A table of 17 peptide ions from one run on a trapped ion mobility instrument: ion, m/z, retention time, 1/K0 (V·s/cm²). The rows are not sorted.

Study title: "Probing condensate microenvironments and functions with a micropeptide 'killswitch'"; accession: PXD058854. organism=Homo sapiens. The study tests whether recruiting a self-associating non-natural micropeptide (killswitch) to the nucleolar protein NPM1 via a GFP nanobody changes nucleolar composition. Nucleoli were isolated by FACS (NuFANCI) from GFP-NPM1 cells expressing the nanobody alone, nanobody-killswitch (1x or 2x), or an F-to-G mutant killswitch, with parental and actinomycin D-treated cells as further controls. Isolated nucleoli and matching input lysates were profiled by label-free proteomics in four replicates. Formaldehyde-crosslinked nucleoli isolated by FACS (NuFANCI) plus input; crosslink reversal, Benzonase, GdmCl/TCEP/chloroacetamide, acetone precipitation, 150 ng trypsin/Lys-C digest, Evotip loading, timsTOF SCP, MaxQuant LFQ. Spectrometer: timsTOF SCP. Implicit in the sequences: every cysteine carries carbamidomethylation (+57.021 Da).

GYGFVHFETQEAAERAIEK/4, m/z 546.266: 35.1 min, 1/K0 0.836
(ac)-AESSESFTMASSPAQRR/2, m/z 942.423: 26.8 min, 1/K0 1.204
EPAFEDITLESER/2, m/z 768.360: 38.0 min, 1/K0 1.027
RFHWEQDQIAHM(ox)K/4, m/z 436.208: 24.8 min, 1/K0 0.735
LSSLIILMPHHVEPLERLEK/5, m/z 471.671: 44.6 min, 1/K0 0.768
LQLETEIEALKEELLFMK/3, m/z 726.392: 62.4 min, 1/K0 0.980
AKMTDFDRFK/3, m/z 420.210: 22.5 min, 1/K0 0.718
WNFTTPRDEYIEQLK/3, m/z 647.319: 40.1 min, 1/K0 0.862
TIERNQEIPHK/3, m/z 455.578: 12.0 min, 1/K0 0.746
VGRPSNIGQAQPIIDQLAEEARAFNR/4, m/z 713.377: 50.7 min, 1/K0 0.933
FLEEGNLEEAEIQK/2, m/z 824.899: 33.8 min, 1/K0 1.053
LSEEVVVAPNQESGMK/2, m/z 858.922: 28.6 min, 1/K0 1.068
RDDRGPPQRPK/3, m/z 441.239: 10.5 min, 1/K0 0.728
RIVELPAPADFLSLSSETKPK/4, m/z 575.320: 47.9 min, 1/K0 0.898
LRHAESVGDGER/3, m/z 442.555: 10.8 min, 1/K0 0.789
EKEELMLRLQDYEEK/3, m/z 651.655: 34.3 min, 1/K0 0.881
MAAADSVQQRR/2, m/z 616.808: 11.6 min, 1/K0 0.950